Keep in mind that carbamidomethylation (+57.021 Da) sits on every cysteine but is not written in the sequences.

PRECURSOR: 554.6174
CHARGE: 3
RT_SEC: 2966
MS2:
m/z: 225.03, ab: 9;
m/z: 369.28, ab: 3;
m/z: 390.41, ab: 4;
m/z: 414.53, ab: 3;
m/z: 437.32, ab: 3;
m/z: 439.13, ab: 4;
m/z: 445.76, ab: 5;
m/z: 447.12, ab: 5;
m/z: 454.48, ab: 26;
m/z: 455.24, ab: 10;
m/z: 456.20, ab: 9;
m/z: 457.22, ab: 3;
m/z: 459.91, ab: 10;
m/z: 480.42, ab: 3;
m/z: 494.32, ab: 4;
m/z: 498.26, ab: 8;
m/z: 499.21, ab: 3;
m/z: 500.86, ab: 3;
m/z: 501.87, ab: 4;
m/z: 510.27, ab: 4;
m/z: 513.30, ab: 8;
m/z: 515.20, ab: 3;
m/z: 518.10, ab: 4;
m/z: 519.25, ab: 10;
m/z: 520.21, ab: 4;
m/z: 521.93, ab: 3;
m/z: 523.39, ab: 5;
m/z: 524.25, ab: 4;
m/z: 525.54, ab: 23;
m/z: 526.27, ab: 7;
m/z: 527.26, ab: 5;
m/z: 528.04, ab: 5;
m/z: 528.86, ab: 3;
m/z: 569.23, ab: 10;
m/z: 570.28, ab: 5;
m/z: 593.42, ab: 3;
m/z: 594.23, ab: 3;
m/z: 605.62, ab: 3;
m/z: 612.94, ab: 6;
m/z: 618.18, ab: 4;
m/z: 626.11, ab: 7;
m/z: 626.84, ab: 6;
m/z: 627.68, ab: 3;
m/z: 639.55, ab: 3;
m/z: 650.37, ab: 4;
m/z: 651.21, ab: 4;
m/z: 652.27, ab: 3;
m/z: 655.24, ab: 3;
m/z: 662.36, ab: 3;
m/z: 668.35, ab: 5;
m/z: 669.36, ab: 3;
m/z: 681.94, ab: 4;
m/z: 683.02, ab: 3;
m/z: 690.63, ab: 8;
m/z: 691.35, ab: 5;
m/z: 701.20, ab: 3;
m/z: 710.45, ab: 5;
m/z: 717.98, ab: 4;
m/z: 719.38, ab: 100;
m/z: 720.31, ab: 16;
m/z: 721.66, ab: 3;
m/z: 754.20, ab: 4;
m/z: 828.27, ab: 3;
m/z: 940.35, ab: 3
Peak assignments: 225.03 -> b2, 454.48 -> y7 2+, 498.26 -> y4, 499.21 -> y4 isotope, 519.25 -> y8 2+, 525.54 -> b9 2+ or y13 3+, 719.38 -> y12 2+, 754.20 -> b7
Leading candidate: SHGEITEER(+10)DILSR(+10)
Conf.: near certain
Modifications: a heavy SILAC label on R9 and a heavy SILAC label on R14
Formula: C55[13C]12H112N14[15N]8O26
Theoretical neutral mass: 1660.8283 Da
Precursor error: +1.2 ppm
Bond coverage: 4 of 13
From protein: Calcium-binding and coiled-coil domain-containing protein 1 (CALCOCO1, Q9P1Z2)
Residues: 208-221
Precursor neutral mass: 1660.830 Da

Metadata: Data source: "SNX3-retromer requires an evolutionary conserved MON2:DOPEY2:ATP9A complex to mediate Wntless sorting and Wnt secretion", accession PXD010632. The origin of the sample is Homo sapiens. SILAC-labelled (light/medium/heavy) RPE-1 cells lysed in NP40 buffer; GFP nanotrap immunoisolation; pooled beads eluted in LDS buffer; SDS-PAGE separation; LC-MS/MS on LTQ Orbitrap Velos. Recorded for this sample: strain: RPE-1; material: cell lysate; extract: GFP nanotrap immunoprecipitation; silac channels: GFP (light), GFP-SNX3 (medium), GFP-SNX12 (heavy). The proteins underwent trypsin digestion. Fragment spectra were generated by CID and measured on LTQ Orbitrap Velos. MS2 resolution: low (0.5 m/z tolerance).